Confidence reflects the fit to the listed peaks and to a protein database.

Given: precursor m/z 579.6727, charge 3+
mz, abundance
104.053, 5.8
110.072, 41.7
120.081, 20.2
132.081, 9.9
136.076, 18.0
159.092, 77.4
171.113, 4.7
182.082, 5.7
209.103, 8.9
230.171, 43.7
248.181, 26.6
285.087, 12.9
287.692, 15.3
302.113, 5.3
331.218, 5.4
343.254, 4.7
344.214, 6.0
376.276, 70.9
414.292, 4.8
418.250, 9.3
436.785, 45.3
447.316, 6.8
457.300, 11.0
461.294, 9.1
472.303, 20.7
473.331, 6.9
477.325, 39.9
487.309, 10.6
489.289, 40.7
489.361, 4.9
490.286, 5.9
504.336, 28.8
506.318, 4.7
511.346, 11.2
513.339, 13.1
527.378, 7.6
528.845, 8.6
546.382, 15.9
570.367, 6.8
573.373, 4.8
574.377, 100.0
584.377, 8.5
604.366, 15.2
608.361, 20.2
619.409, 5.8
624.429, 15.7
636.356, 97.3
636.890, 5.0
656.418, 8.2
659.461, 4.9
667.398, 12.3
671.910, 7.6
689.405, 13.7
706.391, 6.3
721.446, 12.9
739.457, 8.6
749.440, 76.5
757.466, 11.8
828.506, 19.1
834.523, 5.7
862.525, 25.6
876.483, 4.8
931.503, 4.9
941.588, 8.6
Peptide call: [+229.1629]-TSAFLLWDPTK[+229.1629], probability 0.99
Modifications: a TMT 6/10/11-plex tag on the N-terminus and a TMT 6/10/11-plex tag on K11; Calculated monoisotopic mass: 1735.9915 Da; Mass error: +2.8 ppm; Matched intensity: 57%; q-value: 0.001; Protein: Flavin reductase (NADPH) (BLVRB, P30043); Protein positions: 110-120; Species: Homo sapiens; Measured neutral mass: 1735.996 Da
Peak identities: 120.081 imm(F) | 159.092 imm(W) | 230.171 cleaved tag | 287.692 y3++ | 302.113 internal WD | 331.218 b1 | 376.276 y1 | 418.250 b2 | 461.294 a3 | 477.325 y2 | 489.289 b3 | 574.377 y3 | 608.361 a4 | 636.356 b4 | 689.405 y4 | 721.446 a5 | 749.440 b5 | 862.525 b6

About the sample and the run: The sample was sourced from Homo sapiens. Synovial tissue lysed in SDT buffer (SDS, Tris, DTT), trypsin digestion, TMT labelling, high pH reversed-phase fractionation into fractions, LC-MS/MS on Q Exactive. The protein sample was treated with trypsin for digestion. Instrument: Q Exactive; fragmentation: HCD.